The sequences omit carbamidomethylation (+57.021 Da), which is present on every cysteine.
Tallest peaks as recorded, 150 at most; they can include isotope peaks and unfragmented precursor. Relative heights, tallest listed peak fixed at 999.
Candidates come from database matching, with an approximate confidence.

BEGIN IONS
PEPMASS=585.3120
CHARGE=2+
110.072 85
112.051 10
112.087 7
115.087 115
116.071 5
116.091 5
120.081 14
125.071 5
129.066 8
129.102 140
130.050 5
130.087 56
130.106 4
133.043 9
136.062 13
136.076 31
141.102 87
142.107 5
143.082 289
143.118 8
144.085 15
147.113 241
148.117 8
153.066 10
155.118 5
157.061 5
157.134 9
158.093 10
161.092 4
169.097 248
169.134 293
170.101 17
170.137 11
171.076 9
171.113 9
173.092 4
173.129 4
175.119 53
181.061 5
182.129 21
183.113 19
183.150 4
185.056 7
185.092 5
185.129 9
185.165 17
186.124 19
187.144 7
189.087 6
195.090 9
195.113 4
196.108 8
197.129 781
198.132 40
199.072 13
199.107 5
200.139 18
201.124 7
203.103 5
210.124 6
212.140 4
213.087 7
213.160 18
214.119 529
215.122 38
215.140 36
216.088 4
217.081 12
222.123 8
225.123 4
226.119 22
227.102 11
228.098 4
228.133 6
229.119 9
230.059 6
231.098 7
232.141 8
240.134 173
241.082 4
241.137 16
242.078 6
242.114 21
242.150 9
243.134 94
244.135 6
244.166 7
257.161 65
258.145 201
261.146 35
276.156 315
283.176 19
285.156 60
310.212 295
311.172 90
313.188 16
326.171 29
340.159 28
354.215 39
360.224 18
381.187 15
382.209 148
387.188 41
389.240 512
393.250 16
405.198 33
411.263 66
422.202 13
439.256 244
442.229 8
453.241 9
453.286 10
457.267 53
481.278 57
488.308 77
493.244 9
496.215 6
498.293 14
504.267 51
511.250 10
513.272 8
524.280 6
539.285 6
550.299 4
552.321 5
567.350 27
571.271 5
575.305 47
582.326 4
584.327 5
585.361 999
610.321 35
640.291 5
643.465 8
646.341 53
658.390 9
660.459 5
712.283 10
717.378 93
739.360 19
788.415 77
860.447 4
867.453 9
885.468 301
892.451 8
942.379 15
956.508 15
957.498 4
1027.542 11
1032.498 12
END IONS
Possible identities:
1) AAAAPAAAAVEEK, confident
PTMs: none
Chemical formula: C50H84N14O18
Calculated mass: 1168.6088 Da
Protein match: 60S acidic ribosomal protein P0 (LOC118262435, Q8WQJ2)
Position in protein: 284-296
Order not fixed by the main ion series: none
Ion assignments: 214.12 b3; 276.16 y2; 885.47 y9; 143.08 b2; 147.11 y1; 258.15 y2-H2O; 240.13 int AAP; 382.21 b5; 129.10 y1-H2O; 115.09 a2; 717.38 y7; 311.17 int AAAP; 788.42 y8; 257.16 a4; 285.16 b4; 481.28 int PAAAAV; 130.09 y1-NH3; 646.34 y6; 504.27 y4; 575.31 y5; 387.19 y3-H2O; 354.22 a5; 215.12 b3+i; 405.20 y3; 186.12 a3; 313.19 int AAAV; 241.14 int AAP+i; 144.09 b2+i; 956.51 y10; 1027.54 y11; 242.15 int AAV; 867.45 y9-H2O; 453.24 b6; 148.12 y1+i; 196.11 b3-H2O; 524.28 b7; 116.09 a2+i; 125.07 b2-H2O; 130.11 y1-H2O+i

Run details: Species in the dataset: Spodoptera frugiperda and Trichoplusia ni. Sample conditions: strain: Sf21; material: cells; extract: tryptic peptides, high pH reversed-phase prefractionated; method: MaxQuant Andromeda peak list, HCD FTMS. Proteins were proteolysed with trypsin. Peaks come from MaxQuant's processed lists, in which most multiply charged fragments are given as 1+.